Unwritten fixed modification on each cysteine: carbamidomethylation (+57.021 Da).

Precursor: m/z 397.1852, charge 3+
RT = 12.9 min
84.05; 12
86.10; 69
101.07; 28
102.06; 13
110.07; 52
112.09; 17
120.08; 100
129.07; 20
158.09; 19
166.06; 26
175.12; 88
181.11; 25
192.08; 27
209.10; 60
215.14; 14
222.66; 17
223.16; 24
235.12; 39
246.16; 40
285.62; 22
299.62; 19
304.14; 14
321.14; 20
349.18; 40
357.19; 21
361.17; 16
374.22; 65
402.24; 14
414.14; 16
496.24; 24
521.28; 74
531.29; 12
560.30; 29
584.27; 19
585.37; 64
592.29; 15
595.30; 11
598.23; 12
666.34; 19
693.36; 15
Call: SPHM[+15.9949]EAFQAR
Estimated probability: 99%
Alternatives: none close
Modified residues: oxidation on M4
Molecular formula: C50H76N16O16S
Error: -0.7 ppm
Backbone bonds with an ion: 5 of 9
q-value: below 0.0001
Protein: Chaperone protein HtpG (htpG, Q0RIP0)
Measured neutral mass: 1188.534 Da
Explained peaks:
84.05; 12 (imm E-18)
86.10; 69 (n/a)
101.07; 28 (imm Q)
102.06; 13 (imm E)
110.07; 52 (imm H)
112.09; 17 (imm R-17)
120.08; 100 (imm F)
129.07; 20 (n/a)
158.09; 19 (y1-17)
166.06; 26 (n/a)
175.12; 88 (y1)
181.11; 25 (n/a)
192.08; 27 (n/a)
209.10; 60 (n/a)
215.14; 14 (n/a)
222.66; 17 (n/a)
223.16; 24 (n/a)
235.12; 39 (internal PH)
246.16; 40 (y2)
285.62; 22 (n/a)
299.62; 19 (b5^2+)
304.14; 14 (b3-18)
321.14; 20 (n/a)
349.18; 40 (n/a)
357.19; 21 (y3-17)
361.17; 16 (n/a)
374.22; 65 (y3)
402.24; 14 (n/a)
414.14; 16 (internal HM[+15.9949]E)
496.24; 24 (n/a)
521.28; 74 (y4)
531.29; 12 (n/a)
560.30; 29 (n/a)
584.27; 19 (n/a)
585.37; 64 (n/a)
592.29; 15 (n/a)
595.30; 11 (n/a)
598.23; 12 (b5)
666.34; 19 (n/a)
693.36; 15 (n/a)

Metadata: Sampled organism(s): Frankia alni ACN14a. Sample details: strain: ACN14a. The proteins were cleaved with trypsin. MS instrument: Q Exactive.